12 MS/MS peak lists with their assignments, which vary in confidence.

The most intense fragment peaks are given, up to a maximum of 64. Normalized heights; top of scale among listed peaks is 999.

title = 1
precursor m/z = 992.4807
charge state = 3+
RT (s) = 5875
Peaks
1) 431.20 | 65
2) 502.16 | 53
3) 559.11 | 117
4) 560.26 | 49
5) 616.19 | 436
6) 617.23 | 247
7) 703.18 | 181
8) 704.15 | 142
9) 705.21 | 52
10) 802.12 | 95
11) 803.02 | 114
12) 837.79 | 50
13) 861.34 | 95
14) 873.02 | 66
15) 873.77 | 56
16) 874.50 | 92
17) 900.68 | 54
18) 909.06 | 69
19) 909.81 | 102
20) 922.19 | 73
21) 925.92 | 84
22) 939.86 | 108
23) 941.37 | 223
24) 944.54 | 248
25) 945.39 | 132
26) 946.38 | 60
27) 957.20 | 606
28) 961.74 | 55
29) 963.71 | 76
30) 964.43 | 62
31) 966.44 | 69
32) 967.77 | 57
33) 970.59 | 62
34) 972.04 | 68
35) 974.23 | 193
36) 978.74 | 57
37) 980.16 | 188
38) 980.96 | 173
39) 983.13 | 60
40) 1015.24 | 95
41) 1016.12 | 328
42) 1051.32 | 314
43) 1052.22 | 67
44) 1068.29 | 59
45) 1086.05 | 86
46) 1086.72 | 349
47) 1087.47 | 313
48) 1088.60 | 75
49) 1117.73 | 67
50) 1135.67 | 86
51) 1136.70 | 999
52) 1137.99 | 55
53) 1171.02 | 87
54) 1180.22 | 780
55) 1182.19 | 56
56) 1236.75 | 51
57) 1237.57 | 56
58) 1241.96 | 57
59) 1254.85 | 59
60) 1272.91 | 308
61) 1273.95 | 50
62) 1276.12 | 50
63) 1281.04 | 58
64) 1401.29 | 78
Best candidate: [TMT6plex]-GPADMASQC[Carbamidomethyl]WGAAAAAAAAAAAVSGGAQ[Deamidated]QR as its M+1 isotope
Probability: 0.30
Next best: [TMT6plex]-GPADMASQC[Carbamidomethyl]WGAAAAAAAAAAAVSGGAQQ[Deamidated]R as its M+1 isotope (0.30); [TMT6plex]-GPADMASQC[Carbamidomethyl]WGAAAAAAAAAAAVSGGAQQR as its M+2 isotope (0.25)
Protein's organism: Mus musculus
Annotation (first sequence): b15++ = 837.79, y9 = 874.50, b17++ = 909.06, b18++ = 944.54, b19++ = 980.16, b20++ = 1015.24, b21++ = 1051.32, b22++ = 1086.72, y12 = 1087.47, y12 isotope = 1088.60, b26++ = 1236.75

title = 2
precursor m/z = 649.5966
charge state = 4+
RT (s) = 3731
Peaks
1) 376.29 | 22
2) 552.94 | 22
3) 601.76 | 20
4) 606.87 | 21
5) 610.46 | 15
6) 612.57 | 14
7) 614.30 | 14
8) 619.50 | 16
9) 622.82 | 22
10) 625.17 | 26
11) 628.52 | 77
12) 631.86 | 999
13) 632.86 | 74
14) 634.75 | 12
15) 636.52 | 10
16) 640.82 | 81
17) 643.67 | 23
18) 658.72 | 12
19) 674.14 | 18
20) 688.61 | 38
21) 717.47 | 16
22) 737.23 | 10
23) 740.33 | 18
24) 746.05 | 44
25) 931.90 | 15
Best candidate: [TMT6plex]-VFGVDDNQDYNRPIINEK[TMT6plex] as its M+1 isotope
Probability: 0.90
Next best: none close
Chemical formula: C109[13C]8H182N28[15N]2O36 | Intensity explained: 6% | Bond coverage: 3 of 17 | Protein's organism: Mus musculus
Annotation: y1 = 376.29, y9++ = 688.61, y10++ = 746.05

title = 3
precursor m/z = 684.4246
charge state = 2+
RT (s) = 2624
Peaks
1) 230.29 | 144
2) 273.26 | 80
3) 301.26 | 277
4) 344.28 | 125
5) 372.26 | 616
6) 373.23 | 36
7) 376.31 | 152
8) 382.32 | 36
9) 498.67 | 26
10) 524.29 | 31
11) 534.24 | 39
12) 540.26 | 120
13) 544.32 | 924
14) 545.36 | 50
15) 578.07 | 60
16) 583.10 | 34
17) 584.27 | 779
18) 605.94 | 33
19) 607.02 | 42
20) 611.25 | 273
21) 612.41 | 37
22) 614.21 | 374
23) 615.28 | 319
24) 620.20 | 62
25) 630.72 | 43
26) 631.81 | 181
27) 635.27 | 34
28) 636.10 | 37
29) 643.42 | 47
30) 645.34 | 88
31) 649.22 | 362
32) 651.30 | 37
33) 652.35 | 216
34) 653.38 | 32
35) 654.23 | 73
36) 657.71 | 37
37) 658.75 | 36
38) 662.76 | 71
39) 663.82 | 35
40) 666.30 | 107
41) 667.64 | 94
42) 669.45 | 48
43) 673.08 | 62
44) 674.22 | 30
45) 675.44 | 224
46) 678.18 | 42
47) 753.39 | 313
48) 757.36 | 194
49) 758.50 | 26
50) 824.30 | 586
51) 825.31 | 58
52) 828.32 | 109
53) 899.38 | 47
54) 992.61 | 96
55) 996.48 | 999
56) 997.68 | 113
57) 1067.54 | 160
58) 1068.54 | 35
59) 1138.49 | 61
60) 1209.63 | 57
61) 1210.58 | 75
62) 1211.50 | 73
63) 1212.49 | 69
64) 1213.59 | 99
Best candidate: [TMT6plex]-AAPAAAAAPAK[TMT6plex]
Probability: 0.99
Next best: none close
Chemical formula: C56[13C]8H108N14[15N]2O16 | Intensity explained: 56% | Bond coverage: 8 of 10 | Protein's organism: Mus musculus
Annotation: a1 = 273.26, b1 = 301.26, b2 = 372.26, b2 isotope = 373.23, y1 = 376.31, y10++ = 534.24, b4 = 540.26, y3 = 544.32, y3 isotope = 545.36, b5 = 611.25, b5 isotope = 612.41, parent-H2O++ = 675.44, b7 = 753.39, y6 = 757.36, y6 isotope = 758.50, b8 = 824.30, b8 isotope = 825.31, y7 = 828.32, y8 = 899.38, b10 = 992.61, y9 = 996.48, y10 = 1067.54, y10 isotope = 1068.54

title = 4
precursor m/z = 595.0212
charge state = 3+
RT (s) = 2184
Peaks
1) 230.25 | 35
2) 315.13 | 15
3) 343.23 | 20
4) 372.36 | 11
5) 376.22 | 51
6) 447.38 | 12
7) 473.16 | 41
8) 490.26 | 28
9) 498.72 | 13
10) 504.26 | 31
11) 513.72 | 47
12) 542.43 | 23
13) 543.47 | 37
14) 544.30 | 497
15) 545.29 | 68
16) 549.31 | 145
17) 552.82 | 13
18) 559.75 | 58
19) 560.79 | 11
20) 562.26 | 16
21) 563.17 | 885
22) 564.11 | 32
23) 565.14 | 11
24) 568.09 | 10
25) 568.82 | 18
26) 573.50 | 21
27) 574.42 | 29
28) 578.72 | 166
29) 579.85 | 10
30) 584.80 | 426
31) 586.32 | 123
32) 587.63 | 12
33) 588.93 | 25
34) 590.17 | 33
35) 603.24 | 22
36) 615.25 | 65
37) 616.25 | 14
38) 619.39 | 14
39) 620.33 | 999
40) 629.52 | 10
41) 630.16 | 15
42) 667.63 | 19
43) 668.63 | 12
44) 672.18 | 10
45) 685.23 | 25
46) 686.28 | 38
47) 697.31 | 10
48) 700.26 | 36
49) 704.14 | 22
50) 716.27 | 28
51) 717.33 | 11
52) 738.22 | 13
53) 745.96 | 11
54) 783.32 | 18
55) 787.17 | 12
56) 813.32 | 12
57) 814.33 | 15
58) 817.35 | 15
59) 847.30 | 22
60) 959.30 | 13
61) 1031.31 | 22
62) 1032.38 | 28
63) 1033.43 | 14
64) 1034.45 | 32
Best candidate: [TMT6plex]-AAATTAAPAAAAAPAK[TMT6plex]
Probability: 0.99
Next best: none close
Chemical formula: C73[13C]8H137N19[15N]2O23 | Intensity explained: 53% | Bond coverage: 6 of 15 | Protein's organism: Mus musculus
Annotation: y1 = 376.22, b10++ = 513.72, y3 = 544.30, y3 isotope = 545.29, b11++ = 549.31, b12++ = 584.80, y4 = 615.25, y4 isotope = 616.25, y12++ or b13++ = 620.33, y5 = 686.28, b6 = 716.27, b6 isotope = 717.33

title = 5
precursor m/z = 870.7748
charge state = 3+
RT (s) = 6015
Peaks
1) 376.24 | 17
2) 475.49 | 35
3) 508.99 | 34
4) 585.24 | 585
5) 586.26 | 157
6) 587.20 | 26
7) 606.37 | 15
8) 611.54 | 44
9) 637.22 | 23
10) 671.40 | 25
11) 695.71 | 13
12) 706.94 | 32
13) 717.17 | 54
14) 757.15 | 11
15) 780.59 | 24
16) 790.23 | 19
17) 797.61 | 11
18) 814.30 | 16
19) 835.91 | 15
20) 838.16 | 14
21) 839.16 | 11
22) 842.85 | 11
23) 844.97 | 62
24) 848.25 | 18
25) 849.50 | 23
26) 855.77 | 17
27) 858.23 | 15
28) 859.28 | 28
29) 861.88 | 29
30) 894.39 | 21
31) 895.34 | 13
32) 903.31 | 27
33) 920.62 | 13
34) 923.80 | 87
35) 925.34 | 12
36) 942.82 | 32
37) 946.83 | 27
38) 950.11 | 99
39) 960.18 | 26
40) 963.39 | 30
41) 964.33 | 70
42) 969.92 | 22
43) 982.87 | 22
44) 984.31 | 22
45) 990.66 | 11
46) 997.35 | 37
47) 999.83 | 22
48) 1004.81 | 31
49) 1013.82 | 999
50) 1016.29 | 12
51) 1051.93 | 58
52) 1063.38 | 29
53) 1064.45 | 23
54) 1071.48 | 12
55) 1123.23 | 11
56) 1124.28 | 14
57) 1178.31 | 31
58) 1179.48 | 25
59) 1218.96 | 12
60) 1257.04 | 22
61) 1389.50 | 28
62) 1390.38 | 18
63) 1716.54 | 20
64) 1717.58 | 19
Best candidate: [TMT6plex]-SIC[Carbamidomethyl]SLLC[Carbamidomethyl]DPNPDDPLVPEIAR
Probability: 0.90
Next best: none close
Chemical formula: C109[13C]4H185N28[15N]O37S2 | Intensity explained: 61% | Bond coverage: 7 of 20
Annotation: y5 = 585.24, y5 isotope = 586.26, b13++ = 859.28, y8 = 894.39, y8 isotope = 895.34, b6 = 903.31, b15++ = 964.33, b16++ = 1013.82, b7 = 1063.38, b7 isotope = 1064.45, b8 = 1178.31, b8 isotope = 1179.48, b10 = 1389.50, b10 isotope = 1390.38

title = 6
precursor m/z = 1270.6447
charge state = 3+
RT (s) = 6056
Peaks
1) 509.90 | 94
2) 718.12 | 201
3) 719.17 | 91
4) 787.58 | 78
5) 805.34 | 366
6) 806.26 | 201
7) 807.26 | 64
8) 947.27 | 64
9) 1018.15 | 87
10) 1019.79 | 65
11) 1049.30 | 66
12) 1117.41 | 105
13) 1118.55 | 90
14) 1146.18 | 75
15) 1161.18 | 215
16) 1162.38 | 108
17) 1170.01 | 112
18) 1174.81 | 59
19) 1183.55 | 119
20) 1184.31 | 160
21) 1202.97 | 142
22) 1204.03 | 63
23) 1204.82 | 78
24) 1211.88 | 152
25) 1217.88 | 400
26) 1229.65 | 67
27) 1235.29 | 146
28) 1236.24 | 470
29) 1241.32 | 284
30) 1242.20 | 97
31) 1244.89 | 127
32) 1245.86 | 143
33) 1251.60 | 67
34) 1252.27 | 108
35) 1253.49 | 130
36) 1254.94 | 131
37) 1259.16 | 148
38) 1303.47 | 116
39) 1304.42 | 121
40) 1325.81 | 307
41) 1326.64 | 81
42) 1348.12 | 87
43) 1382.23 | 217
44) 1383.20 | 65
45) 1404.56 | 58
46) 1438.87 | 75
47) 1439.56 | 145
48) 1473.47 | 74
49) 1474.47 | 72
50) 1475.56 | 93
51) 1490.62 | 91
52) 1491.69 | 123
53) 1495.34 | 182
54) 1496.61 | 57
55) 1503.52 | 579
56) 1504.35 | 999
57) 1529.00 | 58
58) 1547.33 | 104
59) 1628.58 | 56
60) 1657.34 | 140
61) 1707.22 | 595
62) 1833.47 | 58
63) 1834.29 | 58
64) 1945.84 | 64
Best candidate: [TMT6plex]-SGSAADTQAVADAVTYQLGFHSIELNEPPLVHTAA
Probability: 0.90
Next best: none close
Chemical formula: C165[13C]4H262N43[15N]O56 | Intensity explained: 25% | Bond coverage: 11 of 34 | Protein's organism: Mus musculus
Annotation: b6 = 718.12, b6 isotope = 719.17, y8 = 805.34, y8 isotope = 806.26, b8 = 947.27, b9 or b19++ = 1018.15, b10 = 1117.41, y33+++ = 1146.18, b32+++ = 1183.55, b23-H2O++ = 1251.60, b12 = 1303.47, b26++ = 1438.87, b14 = 1473.47, b14 isotope = 1474.47, y14 = 1490.62, y28++ = 1496.61, b27++ = 1503.52

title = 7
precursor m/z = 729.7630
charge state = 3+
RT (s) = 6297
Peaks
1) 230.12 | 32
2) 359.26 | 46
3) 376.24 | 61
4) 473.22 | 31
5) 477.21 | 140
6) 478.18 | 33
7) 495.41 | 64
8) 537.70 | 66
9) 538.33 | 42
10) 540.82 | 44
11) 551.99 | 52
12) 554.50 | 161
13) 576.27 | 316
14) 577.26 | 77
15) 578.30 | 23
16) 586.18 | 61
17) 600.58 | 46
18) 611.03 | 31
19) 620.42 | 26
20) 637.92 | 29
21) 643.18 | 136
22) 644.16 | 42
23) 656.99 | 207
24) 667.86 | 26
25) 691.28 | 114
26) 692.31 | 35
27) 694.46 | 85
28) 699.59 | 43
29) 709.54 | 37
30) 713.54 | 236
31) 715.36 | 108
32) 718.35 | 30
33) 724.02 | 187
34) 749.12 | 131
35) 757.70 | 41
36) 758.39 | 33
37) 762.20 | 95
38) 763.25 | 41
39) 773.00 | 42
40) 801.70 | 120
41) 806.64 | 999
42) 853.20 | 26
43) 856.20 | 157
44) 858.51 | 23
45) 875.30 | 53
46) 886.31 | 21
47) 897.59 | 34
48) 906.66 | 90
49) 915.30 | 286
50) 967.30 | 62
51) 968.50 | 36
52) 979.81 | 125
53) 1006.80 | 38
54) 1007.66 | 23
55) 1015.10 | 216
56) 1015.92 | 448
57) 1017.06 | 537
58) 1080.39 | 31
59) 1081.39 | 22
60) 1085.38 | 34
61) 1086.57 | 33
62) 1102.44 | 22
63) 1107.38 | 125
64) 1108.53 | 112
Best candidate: unidentified

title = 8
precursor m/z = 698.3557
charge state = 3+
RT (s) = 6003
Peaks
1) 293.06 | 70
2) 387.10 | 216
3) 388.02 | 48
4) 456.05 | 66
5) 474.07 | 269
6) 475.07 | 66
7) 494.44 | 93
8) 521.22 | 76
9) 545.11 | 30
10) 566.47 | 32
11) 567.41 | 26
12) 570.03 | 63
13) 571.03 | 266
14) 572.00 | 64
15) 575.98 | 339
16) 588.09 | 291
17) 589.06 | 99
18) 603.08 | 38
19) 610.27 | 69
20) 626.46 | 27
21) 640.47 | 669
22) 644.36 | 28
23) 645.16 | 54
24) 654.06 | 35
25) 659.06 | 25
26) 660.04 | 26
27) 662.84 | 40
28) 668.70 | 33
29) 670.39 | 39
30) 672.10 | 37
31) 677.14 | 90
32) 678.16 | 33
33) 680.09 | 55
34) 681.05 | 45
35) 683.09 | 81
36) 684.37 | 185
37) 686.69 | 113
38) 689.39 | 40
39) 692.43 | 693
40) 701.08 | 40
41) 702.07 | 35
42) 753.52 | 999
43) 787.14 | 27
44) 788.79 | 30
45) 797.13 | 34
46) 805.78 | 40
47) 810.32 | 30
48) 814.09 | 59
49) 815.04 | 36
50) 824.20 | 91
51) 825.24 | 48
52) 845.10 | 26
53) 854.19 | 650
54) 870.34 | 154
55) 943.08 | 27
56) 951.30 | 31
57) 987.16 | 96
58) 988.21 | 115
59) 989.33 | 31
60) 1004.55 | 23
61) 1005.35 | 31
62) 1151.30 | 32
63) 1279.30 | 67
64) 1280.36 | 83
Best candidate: [TMT6plex]-NFSVFYYEILNSPDR
Probability: 0.99
Next best: none close
Chemical formula: C95[13C]4H142N21[15N]O28 | Intensity explained: 72% | Bond coverage: 9 of 14 | Protein's organism: Mus musculus
Annotation: y3 = 387.10, y3 isotope = 388.02, y4-H2O = 456.05, y4 = 474.07, y4 isotope = 475.07, y5-H2O = 570.03, y5-NH3 = 571.03, y5-NH3 isotope = 572.00, b7++ = 575.98, y5 = 588.09, y5 isotope = 589.06, b8++ = 640.47, b4 = 677.14, b4 isotope = 678.16, y6-H2O = 683.09, parent-H2O+++ = 692.43, y6 = 701.08, b10++ = 753.52, b11++ = 810.32, b5 = 824.20, b5 isotope = 825.24, b12++ = 854.19, b6 = 987.16

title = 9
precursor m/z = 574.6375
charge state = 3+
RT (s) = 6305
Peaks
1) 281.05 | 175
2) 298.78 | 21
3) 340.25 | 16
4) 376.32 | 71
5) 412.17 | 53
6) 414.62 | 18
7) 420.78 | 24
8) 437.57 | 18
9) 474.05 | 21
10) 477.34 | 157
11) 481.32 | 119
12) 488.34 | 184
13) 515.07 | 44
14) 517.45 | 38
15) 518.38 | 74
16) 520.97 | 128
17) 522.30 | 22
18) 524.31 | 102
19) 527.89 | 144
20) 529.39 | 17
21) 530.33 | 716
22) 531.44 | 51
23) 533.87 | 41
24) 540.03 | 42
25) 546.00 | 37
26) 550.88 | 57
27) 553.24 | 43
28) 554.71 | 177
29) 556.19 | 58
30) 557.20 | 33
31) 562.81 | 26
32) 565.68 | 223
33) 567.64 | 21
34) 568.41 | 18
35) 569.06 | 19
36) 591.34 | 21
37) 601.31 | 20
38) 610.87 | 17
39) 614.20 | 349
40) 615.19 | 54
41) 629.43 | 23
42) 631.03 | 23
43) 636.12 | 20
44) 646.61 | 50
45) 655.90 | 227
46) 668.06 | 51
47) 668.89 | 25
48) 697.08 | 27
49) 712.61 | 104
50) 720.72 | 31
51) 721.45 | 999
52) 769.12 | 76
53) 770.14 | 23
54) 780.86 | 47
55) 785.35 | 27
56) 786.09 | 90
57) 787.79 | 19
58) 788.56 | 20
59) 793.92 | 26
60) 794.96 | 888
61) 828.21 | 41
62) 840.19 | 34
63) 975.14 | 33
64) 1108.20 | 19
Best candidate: [TMT6plex]-ALTVPELTQQMFD
Probability: 0.90
Next best: none close
Chemical formula: C74[13C]4H125N16[15N]O24S | Intensity explained: 51% | Bond coverage: 8 of 12
Annotation: y2 = 281.05, b6++ = 420.78, b7++ = 477.34, b8++ = 527.89, y4 = 540.03, b4 = 614.20, b4 isotope = 615.19, b10++ = 655.90, y5 = 668.06, y5 isotope = 668.89, b11++ = 721.45, y6 = 769.12, y6 isotope = 770.14, b12++ = 794.96

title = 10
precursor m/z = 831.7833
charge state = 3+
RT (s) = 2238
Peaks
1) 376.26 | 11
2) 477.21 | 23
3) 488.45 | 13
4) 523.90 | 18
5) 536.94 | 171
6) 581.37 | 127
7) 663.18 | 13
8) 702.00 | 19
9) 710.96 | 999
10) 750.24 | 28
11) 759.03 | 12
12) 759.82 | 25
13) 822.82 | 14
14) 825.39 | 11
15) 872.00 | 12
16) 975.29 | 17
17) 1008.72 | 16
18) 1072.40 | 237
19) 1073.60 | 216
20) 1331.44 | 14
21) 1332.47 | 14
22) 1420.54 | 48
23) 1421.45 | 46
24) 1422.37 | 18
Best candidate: [TMT6plex]-K[TMT6plex]C[Carbamidomethyl]GLEDSGDPPQSSVTK[TMT6plex] as its M+1 isotope
Probability: 0.99
Next best: none close
Chemical formula: C97[13C]12H181N24[15N]3O36S | Intensity explained: 82% | Bond coverage: 5 of 16 | Protein's organism: Mus musculus
Annotation: y2 = 477.21, y8++ = 536.94, b6++ = 581.37, b9++ = 710.96, y5 = 750.24, b10++ = 759.82, y8 = 1072.40, y11 = 1331.44, y11 isotope = 1332.47, b9 = 1420.54, b9 isotope = 1421.45

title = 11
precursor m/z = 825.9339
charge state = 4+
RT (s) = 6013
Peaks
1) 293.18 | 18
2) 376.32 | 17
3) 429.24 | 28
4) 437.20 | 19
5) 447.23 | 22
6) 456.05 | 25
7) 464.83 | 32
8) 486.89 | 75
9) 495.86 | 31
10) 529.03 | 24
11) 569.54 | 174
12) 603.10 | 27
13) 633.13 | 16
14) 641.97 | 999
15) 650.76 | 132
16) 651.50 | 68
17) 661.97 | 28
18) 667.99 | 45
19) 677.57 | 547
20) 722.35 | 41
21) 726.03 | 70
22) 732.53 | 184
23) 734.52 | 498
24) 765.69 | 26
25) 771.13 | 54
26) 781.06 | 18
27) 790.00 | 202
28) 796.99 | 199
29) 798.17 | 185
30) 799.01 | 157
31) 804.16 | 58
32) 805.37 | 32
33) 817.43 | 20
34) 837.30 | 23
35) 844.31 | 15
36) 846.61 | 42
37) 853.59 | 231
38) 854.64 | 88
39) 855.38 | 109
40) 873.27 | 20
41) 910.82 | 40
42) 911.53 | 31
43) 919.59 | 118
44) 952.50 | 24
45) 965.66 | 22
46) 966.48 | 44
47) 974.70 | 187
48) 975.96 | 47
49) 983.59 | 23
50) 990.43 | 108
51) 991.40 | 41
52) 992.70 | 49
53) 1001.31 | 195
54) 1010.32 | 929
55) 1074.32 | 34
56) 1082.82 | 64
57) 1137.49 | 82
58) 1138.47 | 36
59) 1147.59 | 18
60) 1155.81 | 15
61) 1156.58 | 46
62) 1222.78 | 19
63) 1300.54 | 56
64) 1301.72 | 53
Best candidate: [TMT6plex]-LALNYSVFYYEIQNAPEQAC[Carbamidomethyl]HLAK[TMT6plex]
Probability: 0.99
Next best: none close
Chemical formula: C146[13C]8H232N34[15N]2O42S | Intensity explained: 69% | Bond coverage: 11 of 23 | Protein's organism: Mus musculus
Annotation: y2 = 447.23, y6++ = 464.83, y9++ = 641.97, b9++ = 650.76, y10++ = 677.57, b10++ = 732.53, y11++ = 734.52, b11++ = 796.99, b12++ = 853.59, y13++ = 855.38, y14++ = 919.59, b14++ = 974.70, b7 = 990.43, b7 isotope = 991.40, y15++ or b15-H2O++ = 1001.31, b15++ = 1010.32, b8 = 1137.49, b8 isotope = 1138.47, b9 = 1300.54, b9 isotope = 1301.72

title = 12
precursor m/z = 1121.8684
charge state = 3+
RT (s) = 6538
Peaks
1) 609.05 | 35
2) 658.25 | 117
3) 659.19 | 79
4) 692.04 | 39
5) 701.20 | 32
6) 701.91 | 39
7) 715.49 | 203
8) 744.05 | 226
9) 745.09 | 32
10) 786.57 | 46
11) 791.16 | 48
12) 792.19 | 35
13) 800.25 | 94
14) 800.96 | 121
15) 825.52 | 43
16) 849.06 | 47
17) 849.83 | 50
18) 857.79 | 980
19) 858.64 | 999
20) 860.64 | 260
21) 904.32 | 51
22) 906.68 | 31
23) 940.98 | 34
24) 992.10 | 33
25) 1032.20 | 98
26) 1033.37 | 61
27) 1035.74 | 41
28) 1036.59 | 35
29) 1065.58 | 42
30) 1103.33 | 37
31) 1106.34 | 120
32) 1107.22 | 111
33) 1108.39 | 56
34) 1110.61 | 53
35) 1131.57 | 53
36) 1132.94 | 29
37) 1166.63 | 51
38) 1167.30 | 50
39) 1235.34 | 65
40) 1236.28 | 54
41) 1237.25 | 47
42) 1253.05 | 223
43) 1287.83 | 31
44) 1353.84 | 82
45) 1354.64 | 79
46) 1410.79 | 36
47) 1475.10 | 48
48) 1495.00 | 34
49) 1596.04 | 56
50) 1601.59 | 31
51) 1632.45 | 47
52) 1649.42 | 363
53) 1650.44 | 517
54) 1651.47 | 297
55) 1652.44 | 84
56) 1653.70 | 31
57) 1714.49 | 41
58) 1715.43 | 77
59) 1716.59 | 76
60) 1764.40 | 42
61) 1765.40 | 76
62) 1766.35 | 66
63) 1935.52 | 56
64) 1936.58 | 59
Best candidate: [TMT6plex]-FWEVISDEH[Carbamidomethyl]GIDPSGNYVGDSDLQLER
Probability: 0.70
Next best: none close
Annotation: y5 = 658.25, b3 = 692.04, b9++ = 715.49, b10++ = 744.05, b4 = 791.16, b11++ = 800.25, y15++ = 825.52, b12++ = 857.79, y23+++ = 858.64, b5 = 904.32, y9 = 1032.20, y9 isotope = 1033.37, b7 = 1106.34, b18++ = 1166.63, b8 = 1235.34, b8 isotope = 1236.28, b20++ = 1253.05, b22++ = 1353.84, y15 = 1649.42, b12 = 1714.49, y16 = 1764.40

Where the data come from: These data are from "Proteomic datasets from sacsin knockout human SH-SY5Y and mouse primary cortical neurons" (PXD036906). Biological source: Mus musculus. Digestion of the proteins employed trypsin. Fragmentation technique: CID. Fragment tolerance: 0.5 m/z.